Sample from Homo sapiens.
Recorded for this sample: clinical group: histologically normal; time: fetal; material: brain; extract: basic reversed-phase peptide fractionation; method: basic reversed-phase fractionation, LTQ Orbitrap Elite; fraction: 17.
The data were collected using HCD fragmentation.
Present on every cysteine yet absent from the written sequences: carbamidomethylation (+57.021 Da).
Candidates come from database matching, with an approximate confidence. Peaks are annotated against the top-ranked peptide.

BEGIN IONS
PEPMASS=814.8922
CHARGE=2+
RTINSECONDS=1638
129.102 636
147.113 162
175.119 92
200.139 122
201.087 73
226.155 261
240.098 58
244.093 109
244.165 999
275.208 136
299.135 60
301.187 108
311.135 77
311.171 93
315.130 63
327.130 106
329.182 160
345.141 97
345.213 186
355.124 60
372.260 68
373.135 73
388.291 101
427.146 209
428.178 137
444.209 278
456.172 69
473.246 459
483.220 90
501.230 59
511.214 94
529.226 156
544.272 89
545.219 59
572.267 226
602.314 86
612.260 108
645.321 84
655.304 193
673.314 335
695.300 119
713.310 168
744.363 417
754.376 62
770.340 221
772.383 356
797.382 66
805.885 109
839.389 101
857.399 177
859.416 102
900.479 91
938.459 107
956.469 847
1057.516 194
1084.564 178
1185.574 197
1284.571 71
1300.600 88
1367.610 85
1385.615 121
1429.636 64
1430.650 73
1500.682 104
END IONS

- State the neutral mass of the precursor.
  1627.770 Da = 2 × (m/z − 1.00728).

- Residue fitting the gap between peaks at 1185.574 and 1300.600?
  With a residue mass of 115.027, aspartate (D) matches the gap of 115.026.

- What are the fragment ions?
  129.102 y1-18, 147.113 y1, 200.139 b2, 201.087 internal AE, 226.155 y2-18, 244.093 internal NE, 244.165 y2, 299.135 internal PSN, 301.187 a3, 311.171 b3-18, 327.130 internal NET-18, 329.182 b3, 345.141 internal NET, 345.213 y3, 373.135 internal AEDG, 428.178 internal PSNE, 444.209 b4, 483.220 b5-18, 501.230 b5, 529.226 internal PSNET, 544.272 a6, 572.267 b6, 612.260 internal PSPSNE, 645.321 a7, 655.304 b7-18, 673.314 b7, 754.376 y7-18, 772.383 y7, 805.885 parent-18^2, 839.389 b9-18, 857.399 b9, 859.416 y8, 938.459 y9-18, 956.469 y9, 1057.516 y10, 1185.574 y12, 1284.571 b13, 1300.600 y13, 1367.610 b14-18, 1385.615 b14, 1429.636 y14, 1430.650 y14 iso1, 1500.682 y15

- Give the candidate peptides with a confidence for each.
  - KAEDGATPSPSNETPK (99%)

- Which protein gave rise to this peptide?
  Myristoylated alanine-rich C-kinase substrate (MARCKS, P29966), residues 137 to 152.